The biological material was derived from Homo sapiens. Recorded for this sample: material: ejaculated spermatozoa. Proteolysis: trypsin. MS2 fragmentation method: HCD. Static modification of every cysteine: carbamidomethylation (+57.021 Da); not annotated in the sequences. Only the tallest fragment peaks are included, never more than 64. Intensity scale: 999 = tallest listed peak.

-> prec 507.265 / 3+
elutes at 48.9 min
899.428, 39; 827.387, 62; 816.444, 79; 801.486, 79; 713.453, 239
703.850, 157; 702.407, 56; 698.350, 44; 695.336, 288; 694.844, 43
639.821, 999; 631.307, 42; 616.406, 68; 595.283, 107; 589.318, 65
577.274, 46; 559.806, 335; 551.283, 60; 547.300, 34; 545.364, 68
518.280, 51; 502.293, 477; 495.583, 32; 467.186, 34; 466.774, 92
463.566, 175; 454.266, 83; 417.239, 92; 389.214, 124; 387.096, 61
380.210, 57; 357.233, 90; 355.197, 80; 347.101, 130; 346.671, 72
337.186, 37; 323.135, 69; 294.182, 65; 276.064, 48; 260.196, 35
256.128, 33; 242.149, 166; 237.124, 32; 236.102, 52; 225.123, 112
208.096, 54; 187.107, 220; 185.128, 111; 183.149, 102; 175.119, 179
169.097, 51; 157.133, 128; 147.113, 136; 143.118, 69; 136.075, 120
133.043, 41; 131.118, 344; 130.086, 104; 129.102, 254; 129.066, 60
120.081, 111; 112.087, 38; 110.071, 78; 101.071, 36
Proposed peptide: LQCDAVNLAFGRR (prob. 99%)
Formula: C64H106N22O19S; Theoretical neutral mass: 1518.7725 Da; Matched intensity: 54%; Residues whose order the peaks leave open: N7-R12
Annotation: 175.119 -> y(1) +R, 417.239 -> y(7)^2, 466.774 -> y(8)^2 +V, 502.293 -> y(9)^2 +A, 559.806 -> y(10)^2 +D, 639.821 -> y(11)^2 +C, 703.850 -> y(12)^2 +Q, 242.149 -> b(2) +LQ, 518.280 -> y(4)-NH3, 589.318 -> y(5)-NH3, 702.407 -> y(6)-NH3, 816.444 -> y(7)-NH3, 631.307 -> y(11)-NH3^2, 694.844 -> y(12)-H2O^2, 695.336 -> y(12)-NH3^2, 225.123 -> b(2)-NH3, 157.133 -> int LA-CO, 185.128 -> int LA, 276.064 -> int CD, 347.101 -> int CDA, 389.214 -> int LAFG, 101.071 -> Q immonium, 112.087 -> R-NH3 immonium, 120.081 -> F immonium, 133.043 -> C(cam) immonium